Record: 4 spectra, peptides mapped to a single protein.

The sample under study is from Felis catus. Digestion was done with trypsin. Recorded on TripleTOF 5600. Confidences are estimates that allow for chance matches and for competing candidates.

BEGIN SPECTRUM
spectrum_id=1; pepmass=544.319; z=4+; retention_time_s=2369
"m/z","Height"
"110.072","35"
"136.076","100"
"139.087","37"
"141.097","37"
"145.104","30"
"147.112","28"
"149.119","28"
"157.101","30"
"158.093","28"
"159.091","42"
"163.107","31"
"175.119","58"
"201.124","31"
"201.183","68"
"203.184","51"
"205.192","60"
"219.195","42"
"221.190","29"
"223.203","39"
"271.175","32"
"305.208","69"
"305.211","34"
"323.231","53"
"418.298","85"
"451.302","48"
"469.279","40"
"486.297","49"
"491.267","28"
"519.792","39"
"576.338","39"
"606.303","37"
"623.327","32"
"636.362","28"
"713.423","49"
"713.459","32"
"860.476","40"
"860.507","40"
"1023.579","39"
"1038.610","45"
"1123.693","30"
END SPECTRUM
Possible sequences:
1. [+304.2054]-ADDK[+304.2054]IYFGGLPTLR - firm, 99%
Fragment matches:
136.08,immonium Y
175.12,y1
713.42,y7
486.30,y4
1038.61,b4
469.28,y4-17
860.51,y8
576.34,b5^2
1023.58,y9
606.30,b3
305.21,cleaved tag
271.18,y2-17
491.27,b2
158.09,y1-17

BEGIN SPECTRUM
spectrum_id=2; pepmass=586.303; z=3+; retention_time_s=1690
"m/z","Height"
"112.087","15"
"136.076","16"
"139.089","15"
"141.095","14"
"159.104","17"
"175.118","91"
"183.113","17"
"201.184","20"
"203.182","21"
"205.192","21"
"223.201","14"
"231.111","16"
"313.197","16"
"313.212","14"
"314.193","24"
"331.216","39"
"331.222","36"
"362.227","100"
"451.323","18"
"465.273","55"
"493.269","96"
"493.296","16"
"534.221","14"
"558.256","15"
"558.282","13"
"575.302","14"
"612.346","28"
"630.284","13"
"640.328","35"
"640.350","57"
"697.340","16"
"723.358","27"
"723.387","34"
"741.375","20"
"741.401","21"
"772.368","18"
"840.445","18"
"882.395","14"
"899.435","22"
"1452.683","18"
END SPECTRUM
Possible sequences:
1. [+304.2054]-GMFTVQVDEDRR - firm, 99%
Fragment matches:
362.23,b1
493.27,b2
175.12,y1
640.35,b3
465.27,a2
331.22,y2
723.39,b4-18
612.35,a3
314.19,y2-17
899.44,y7-18
741.40,b4
772.37,y6-17
840.45,b5
112.09,immonium R-17
558.26,y4-17

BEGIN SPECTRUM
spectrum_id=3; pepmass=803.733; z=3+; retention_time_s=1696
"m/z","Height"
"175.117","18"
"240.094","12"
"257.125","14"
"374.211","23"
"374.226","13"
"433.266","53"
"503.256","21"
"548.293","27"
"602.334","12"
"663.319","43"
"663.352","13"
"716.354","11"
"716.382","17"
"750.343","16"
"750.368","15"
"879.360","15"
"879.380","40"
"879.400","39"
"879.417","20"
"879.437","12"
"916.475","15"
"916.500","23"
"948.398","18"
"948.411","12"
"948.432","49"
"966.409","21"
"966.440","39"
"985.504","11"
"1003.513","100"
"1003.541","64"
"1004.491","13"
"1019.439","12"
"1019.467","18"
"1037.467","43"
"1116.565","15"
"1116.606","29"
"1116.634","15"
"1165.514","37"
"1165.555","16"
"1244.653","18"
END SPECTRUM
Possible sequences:
1. [+304.2054]-QDDSESAQQISISNVEAQR - firm, 99%
Fragment matches:
1003.51,y9
433.27,b1
663.32,b3
1037.47,b7
966.44,b6
879.40,b5
1165.51,b8
1116.61,y10
548.29,b2
374.21,y3
503.26,y4
1244.65,y11
175.12,y1
1019.47,b7-18
716.38,y6
750.37,b4
916.48,y8
257.13,int(QQ)
948.41,b6-18
602.33,y5
985.50,y9-18

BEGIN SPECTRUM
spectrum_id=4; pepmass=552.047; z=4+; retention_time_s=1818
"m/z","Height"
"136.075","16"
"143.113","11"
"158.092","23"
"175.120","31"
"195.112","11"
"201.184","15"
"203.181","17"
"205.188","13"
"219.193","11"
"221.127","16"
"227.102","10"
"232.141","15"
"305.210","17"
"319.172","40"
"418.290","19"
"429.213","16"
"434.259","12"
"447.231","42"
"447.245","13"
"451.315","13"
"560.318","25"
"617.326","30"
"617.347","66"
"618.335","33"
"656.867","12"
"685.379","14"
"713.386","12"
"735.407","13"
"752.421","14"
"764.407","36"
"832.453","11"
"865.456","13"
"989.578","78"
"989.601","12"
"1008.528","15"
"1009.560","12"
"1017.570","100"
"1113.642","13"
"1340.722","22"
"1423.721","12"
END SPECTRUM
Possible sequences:
1. [+304.2054]-GAYRPPAPPETFGLQSGR - firm, 99%
Fragment matches:
1017.57,b7
617.35,y6
447.23,y4
319.17,y3
764.41,y7
175.12,y1
560.32,y5
158.09,y1-17
1340.72,b10
136.08,immonium Y
429.21,y4-18
232.14,y2
752.42,b4
735.41,b4-17
865.46,y8
195.11,int(PP)
832.45,b5-17
227.10,int(PE)

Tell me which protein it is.
Laminin subunit alpha 2 (LAMA2, A0ABI7XR20).